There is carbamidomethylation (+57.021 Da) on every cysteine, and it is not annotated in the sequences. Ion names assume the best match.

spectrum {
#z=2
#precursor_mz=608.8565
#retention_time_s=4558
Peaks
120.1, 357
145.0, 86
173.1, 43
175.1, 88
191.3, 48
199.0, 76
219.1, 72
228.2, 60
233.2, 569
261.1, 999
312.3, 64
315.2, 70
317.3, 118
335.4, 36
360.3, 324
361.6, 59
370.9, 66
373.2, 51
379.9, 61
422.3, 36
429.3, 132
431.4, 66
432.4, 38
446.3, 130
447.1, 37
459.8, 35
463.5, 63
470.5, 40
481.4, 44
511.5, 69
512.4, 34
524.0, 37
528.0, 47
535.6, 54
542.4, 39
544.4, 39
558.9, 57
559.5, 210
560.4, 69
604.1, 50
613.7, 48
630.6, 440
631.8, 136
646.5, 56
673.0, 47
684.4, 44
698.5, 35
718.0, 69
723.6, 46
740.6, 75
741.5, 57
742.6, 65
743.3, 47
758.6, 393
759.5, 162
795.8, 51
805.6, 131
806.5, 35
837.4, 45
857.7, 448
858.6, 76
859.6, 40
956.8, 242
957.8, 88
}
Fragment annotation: 261.1: b(2), 233.2: a(2), 857.7: y(8), 630.6: y(6), 758.6: y(7), 360.3: b(3), 956.8: y(9), 559.5: y(5), 759.5: y(7) M+1, 631.8: y(6) M+1, 429.3: y(4)-NH3 or y(8) 2+, 446.3: y(4), 317.3: y(3), 957.8: y(9) M+1, 175.1: y(1), 858.6: y(8) M+1, 740.6: y(7)-H2O, 560.4: y(5) M+1, 431.4: a(4), 228.2: y(2)-H2O, 542.4: y(5)-NH3, 447.1: y(4) M+1
Peptide matches: {"FLVVQALEAAR": "secure, 99%"}
Modifications: none | Calculated mass: 1215.6976 Da | Error: +0.7 ppm | Cleavages seen: 8 of 10

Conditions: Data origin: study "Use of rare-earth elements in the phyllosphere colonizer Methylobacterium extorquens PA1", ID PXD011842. Source species: Methylorubrum extorquens PA1. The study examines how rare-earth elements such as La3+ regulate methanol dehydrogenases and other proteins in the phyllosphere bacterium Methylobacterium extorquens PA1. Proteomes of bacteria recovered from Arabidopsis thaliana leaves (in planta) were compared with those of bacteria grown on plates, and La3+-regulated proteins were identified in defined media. The sample: strain: PA1; material: bacterial cells. Enzyme used for proteolysis: trypsin. Data were collected with HCD fragmentation on Orbitrap Fusion. The fragment scans are low resolution (about ±0.5 m/z).